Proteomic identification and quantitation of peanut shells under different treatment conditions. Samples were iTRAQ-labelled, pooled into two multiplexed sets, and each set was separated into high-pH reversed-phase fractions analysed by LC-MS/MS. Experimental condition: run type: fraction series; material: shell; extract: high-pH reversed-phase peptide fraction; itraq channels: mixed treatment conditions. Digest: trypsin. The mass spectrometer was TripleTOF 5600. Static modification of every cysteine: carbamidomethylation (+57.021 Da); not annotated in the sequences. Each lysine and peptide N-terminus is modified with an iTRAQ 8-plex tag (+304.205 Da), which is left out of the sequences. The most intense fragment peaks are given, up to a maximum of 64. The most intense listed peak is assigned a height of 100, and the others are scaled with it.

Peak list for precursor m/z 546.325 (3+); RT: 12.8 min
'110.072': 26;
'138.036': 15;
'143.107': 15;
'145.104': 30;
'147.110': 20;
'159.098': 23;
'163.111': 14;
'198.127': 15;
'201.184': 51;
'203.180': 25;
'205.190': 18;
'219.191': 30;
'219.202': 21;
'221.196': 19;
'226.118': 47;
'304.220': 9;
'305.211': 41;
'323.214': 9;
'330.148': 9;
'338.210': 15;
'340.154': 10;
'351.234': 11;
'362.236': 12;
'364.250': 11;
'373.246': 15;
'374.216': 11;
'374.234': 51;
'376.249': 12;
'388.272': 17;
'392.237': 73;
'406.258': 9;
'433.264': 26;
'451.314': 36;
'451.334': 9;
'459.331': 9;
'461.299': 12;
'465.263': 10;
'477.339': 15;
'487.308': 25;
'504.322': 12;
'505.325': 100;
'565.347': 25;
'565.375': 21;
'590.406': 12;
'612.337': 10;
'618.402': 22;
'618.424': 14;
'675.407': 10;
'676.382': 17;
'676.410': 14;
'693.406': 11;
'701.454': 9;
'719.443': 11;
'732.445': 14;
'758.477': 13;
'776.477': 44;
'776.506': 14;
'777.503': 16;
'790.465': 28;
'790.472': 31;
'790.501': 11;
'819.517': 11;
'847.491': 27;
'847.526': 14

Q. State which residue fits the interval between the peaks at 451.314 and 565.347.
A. Spacing 114.033 -> asparagine (N), residue mass 114.043.

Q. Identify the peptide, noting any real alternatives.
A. SILTGAPQNK
Confidence: 0.99

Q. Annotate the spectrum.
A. 226.118 int GAP, 305.211 cleaved tag, 364.250 a1+, 392.237 b1+, 451.314 y1+, 477.339 a2+, 487.308 b2-H2O+, 505.325 b2+, 565.347 y2+, 590.406 a3+, 618.402 b3+, 675.407 y3-H2O+, 676.382 y3-NH3+, 693.406 y3+, 701.454 b4-H2O+, 719.443 b4+, 758.477 b5-H2O+, 776.477 b5+, 790.472 y4+, 819.517 a6+, 847.526 b6+

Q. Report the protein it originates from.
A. dynamin GTPase (Ahy_A08g040720, A0A445C0J8), residues 273 to 282 (other genes whose proteins hold it: 3).

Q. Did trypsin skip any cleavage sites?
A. No site was missed.

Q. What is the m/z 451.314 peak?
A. You are looking at y1+ at m/z 451.314, which corresponds to the last residue (K), charge 1+.